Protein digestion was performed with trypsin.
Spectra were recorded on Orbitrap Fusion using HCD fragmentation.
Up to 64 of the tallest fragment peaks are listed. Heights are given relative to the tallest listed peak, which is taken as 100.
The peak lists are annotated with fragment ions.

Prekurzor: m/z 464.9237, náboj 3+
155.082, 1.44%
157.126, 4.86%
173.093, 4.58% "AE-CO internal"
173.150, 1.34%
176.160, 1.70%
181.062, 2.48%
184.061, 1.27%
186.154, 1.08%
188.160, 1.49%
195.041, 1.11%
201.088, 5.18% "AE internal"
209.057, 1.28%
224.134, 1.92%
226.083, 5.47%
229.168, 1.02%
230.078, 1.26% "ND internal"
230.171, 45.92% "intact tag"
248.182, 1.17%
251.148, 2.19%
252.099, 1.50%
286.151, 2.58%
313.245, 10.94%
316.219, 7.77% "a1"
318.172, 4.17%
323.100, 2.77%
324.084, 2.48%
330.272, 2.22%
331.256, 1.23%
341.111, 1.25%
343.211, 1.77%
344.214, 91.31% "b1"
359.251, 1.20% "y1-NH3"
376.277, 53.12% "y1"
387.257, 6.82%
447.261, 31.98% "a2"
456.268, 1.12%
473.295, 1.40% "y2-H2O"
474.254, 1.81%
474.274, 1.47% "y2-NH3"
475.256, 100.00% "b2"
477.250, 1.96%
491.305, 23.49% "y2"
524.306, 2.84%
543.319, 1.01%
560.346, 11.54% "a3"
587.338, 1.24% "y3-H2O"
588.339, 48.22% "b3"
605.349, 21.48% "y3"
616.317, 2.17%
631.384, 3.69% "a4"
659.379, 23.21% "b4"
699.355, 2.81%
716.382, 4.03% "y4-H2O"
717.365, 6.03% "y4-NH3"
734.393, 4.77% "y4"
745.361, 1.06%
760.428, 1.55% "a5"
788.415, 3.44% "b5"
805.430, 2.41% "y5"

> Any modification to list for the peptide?
The answer is yes: a TMT 6/10/11-plex tag on the N-terminus and a TMT 6/10/11-plex tag on K8.

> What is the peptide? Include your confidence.
(tmt)-NMLAENDK(tmt) (secure)

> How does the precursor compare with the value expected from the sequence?
Referenced to the computed m/z of 464.9234, the error is +0.6 ppm.

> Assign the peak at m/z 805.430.
The peak at m/z 805.430 is y5: the last 5 residues (AENDK), charge 1+.

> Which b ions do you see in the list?
b1, b2, b3, b4 and b5.